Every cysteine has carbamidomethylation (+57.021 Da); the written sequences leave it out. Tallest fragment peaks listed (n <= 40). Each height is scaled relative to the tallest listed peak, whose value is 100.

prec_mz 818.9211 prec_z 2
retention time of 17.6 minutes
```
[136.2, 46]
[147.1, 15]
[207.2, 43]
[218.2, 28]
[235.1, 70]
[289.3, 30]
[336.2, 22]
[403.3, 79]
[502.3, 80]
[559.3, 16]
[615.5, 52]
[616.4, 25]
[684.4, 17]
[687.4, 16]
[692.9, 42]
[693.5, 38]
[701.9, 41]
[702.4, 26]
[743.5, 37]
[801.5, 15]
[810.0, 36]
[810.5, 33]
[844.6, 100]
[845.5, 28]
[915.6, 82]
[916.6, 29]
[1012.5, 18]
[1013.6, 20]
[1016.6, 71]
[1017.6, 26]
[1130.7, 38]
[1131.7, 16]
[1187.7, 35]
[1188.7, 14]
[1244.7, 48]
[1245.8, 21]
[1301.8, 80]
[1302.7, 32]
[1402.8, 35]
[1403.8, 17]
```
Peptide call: YATGGGNTATQIVNAAK
Posterior probability: 0.99
Modified residues: none
Molecular formula: C69H113N21O25
Calculated mass: 1635.8216 Da
Mass error: +3.7 ppm
Matched intensity: 81%
Backbone bonds with an ion: 15 of 16
Protein: UspA domain protein (Nmar_1659, A9A1P0)
Protein's organism: Nitrosopumilus maritimus
Explained peaks:
y1 147.1
a2 207.2
y2 218.2
b2 235.1
y3 289.3
b3 336.2
y4 403.3
y5 502.3
y6 615.5
y6 M+1 616.4
y15++ 701.9
y7 743.5
precursor-H2O++ 810.0
y8 844.6
y8 M+1 845.5
y9 915.6
y9 M+1 916.6
y10 1016.6
y10 M+1 1017.6
y11 1130.7
y11 M+1 1131.7
y12 1187.7
y12 M+1 1188.7
y13 1244.7
y13 M+1 1245.8
y14 1301.8
y14 M+1 1302.7
y15 1402.8
y15 M+1 1403.8

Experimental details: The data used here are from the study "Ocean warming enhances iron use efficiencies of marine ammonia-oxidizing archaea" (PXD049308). Sample from Nitrosopumilus maritimus SCM1. The sample: strain: SCM1; material: whole cells; medium: trace metal clean medium with 1 mM ammonia. The peptides come from proteins digested with trypsin. The spectra were recorded on Orbitrap Fusion. MS2 resolution: low (0.5 m/z tolerance).